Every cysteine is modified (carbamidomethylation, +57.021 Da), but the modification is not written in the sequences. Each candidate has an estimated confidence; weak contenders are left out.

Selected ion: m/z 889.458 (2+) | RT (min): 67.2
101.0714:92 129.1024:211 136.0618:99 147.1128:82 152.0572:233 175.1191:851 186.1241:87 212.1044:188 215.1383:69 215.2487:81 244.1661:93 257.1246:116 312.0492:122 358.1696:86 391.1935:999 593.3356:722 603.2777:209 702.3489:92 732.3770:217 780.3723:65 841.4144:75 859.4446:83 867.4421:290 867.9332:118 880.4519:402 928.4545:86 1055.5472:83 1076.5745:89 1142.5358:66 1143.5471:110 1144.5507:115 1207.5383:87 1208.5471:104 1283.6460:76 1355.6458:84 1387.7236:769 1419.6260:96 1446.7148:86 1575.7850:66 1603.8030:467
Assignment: GKEYDITIRVPDTDR (0.99)
Mods: none; Formula: C76H124N22O27; Theoretical neutral mass: 1776.9006 Da; Share of listed intensity explained: 66%; Cleavages seen: 7 of 14; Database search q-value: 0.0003; From protein: Acriflavine resistance protein (HCBAA847_0630, A0AAI8QGE3); Location: 738-752; Protein's organism: Helicobacter cinaedi; Precursor neutral mass: 1776.901 Da; Order taken from the database: G1-K2, Y4-D5, I6-R9, P11-D12, T13-D14
Peak labels:
mz,ion
175.1191,y1
186.1241,b2
215.1383,IT internal
391.1935,y3
593.3356,y10^2
603.2777,y5
702.3489,y6
732.3770,y12^2
841.4144,y7-NH3
880.4519,precursor-H2O^2
1055.5472,y9-NH3
1076.5745,b9
1283.6460,y11-NH3
1387.7236,b12
1446.7148,y12-NH3
1575.7850,y13-NH3
1603.8030,b14

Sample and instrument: Origin (species): Helicobacter cinaedi CCUG 18818 = ATCC BAA-847. Recorded for this sample: strain: ATCC BAA-847. Enzyme: trypsin. Data acquired on Q Exactive HF.